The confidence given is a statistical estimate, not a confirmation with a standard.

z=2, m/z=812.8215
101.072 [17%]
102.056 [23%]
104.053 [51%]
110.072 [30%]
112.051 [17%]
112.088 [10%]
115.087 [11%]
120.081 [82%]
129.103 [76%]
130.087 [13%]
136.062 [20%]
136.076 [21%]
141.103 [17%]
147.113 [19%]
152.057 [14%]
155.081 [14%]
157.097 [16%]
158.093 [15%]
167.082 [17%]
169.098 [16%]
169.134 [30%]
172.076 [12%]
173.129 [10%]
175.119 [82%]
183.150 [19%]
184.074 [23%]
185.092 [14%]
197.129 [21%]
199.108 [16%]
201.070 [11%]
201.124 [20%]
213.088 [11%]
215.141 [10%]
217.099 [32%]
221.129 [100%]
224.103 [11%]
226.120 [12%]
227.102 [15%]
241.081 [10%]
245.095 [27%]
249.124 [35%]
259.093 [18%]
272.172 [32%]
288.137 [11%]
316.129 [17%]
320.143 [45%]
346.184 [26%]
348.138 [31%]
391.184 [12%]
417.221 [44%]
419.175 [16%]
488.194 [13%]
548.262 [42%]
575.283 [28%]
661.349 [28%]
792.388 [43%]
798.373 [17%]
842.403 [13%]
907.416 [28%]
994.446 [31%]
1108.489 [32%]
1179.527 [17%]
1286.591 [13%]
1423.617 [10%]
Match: MS[+79.9663]FANSDMLMAGNR (0.99)
PTMs: phosphorylation on S2
Theoretical neutral mass: 1623.6245 Da
Explained intensity: 37%
Cleavages seen: 10 of 13
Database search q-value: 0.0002
Species: Neurospora crassa
Neutral mass: 1623.628 Da
Residues whose order the peaks leave open: M1-F3, G12-N13
Matched peaks:
101.072 [17%] <none>
102.056 [23%] <none>
104.053 [51%] <imm(M)>
110.072 [30%] <none>
112.051 [17%] <none>
112.088 [10%] <imm(R-NH3)>
115.087 [11%] <none>
120.081 [82%] <imm(F)>
129.103 [76%] <none>
130.087 [13%] <none>
136.062 [20%] <none>
136.076 [21%] <none>
141.103 [17%] <none>
147.113 [19%] <none>
152.057 [14%] <none>
155.081 [14%] <none>
157.097 [16%] <none>
158.093 [15%] <y1-NH3>
167.082 [17%] <none>
169.098 [16%] <none>
169.134 [30%] <none>
172.076 [12%] <none>
173.129 [10%] <none>
175.119 [82%] <y1>
183.150 [19%] <none>
184.074 [23%] <none>
185.092 [14%] <none>
197.129 [21%] <none>
199.108 [16%] <none>
201.070 [11%] <b2-H3PO4>
201.124 [20%] <none>
213.088 [11%] <none>
215.141 [10%] <none>
217.099 [32%] <none>
221.129 [100%] <none>
224.103 [11%] <none>
226.120 [12%] <none>
227.102 [15%] <none>
241.081 [10%] <none>
245.095 [27%] <none>
249.124 [35%] <none>
259.093 [18%] <none>
272.172 [32%] <none>
288.137 [11%] <none>
316.129 [17%] <none>
320.143 [45%] <none>
346.184 [26%] <y3>
348.138 [31%] <b3-H3PO4>
391.184 [12%] <none>
417.221 [44%] <y4>
419.175 [16%] <b4-H3PO4>
488.194 [13%] <none>
548.262 [42%] <y5>
575.283 [28%] <none>
661.349 [28%] <y6>
792.388 [43%] <y7>
798.373 [17%] <none>
842.403 [13%] <none>
907.416 [28%] <y8>
994.446 [31%] <y9>
1108.489 [32%] <y10>
1179.527 [17%] <y11>
1286.591 [13%] <none>
1423.617 [10%] <none>

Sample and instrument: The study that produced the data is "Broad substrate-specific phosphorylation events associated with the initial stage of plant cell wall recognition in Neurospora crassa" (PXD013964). This sample is of Neurospora crassa origin. Sample details: strain: FGSC 2489; genotype: wild type; medium: Vogel's salts, pre-grown on 2% sucrose; treatment: cellobiose; dose: 0.5%; time: 2 minute; extract: IMAC phosphopeptide enrichment. Cleavage enzyme: trypsin. These spectra were measured on Q Exactive.